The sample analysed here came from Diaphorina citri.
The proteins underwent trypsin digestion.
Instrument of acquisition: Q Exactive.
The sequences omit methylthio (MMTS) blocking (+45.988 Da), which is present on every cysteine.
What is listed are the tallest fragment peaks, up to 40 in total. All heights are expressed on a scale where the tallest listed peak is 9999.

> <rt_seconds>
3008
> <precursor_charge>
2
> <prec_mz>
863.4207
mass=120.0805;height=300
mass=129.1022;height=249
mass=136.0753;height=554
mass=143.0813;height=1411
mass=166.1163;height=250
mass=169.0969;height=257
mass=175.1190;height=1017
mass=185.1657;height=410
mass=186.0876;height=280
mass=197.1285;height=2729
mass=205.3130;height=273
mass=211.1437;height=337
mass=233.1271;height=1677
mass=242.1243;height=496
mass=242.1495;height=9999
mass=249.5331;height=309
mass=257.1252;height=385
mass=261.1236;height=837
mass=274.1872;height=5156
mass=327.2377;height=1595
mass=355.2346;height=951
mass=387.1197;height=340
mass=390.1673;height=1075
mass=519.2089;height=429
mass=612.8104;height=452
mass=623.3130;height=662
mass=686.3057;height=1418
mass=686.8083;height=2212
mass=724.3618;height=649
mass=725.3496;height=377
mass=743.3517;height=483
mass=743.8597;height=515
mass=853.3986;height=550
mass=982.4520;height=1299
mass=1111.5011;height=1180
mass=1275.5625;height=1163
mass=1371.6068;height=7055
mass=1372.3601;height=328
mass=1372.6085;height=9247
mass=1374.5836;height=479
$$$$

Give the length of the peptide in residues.
The peptide is 15 residues long.

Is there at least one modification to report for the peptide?
No reportable modification.

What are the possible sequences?
AAVIPYEEETSFDVR
Confidence in the match: 99%

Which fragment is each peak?
y_1 = 175.1190; y_2 = 274.1872; y_5 = 623.3130; y_6 = 724.3618; y_7 = 853.3986; y_8 = 982.4520; y_11 = 1371.6068; y_11^2 = 686.3057; b_2 = 143.0813; b_3 = 242.1495; b_4 = 355.2346; a_4 = 327.2377; int(IP) = 211.1437; int(PY-CO) = 233.1271; int(PY) = 261.1236; int(PYE) = 390.1673; int(PYEE) = 519.2089; imm. F = 120.0805; imm. Y = 136.0753; y_11^2 13C = 686.8083; y_11 13C = 1372.6085